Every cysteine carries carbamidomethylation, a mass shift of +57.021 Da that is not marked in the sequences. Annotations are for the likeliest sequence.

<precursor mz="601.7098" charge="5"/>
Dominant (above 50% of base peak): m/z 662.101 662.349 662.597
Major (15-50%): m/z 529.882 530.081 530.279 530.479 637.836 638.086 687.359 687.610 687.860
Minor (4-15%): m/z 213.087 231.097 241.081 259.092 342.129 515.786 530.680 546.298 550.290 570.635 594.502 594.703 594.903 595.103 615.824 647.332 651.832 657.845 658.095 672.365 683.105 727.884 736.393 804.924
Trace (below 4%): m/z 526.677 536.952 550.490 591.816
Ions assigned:
ion	m/z
y_4	546.298
y_8^2+	515.786
y_10^2+	615.824
y_11^2+	672.365
y_12^2+	736.393
y_13^2+	804.924
y_13^3+	536.952
y_14^3+	570.635
y_16^3+	647.332
y_23^5+	529.882
b_2	259.092
y_12-NH3^2+	727.884
b_2-H2O	241.081
b_3-H2O	342.129
a_2	231.097
y_23^5+ 13C	530.081
y_23^5+ 13C2	530.279
y_23^5+ 13C3	530.479
ID: EETPGQRPAVTETHQLAELNEKKNER
P(correct): 0.90
Chemical formula: C125H206N40O46; Explained intensity: 34%; Bond coverage: 10 of 25; Source protein: Serine/arginine repetitive matrix protein 2 (SRRM2, Q9UQ35); Measured neutral mass: 3003.513 Da; Order not fixed by the main ion series: P4-V10, T11-E12, A17-E18, L19-K22, K23-R26

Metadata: Sample from Homo sapiens. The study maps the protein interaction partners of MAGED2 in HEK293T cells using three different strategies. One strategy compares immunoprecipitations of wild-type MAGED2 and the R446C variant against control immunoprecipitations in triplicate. Experimental condition: strain: HEK293T; material: cells. Proteolysis: trypsin. Fragmentation: HCD.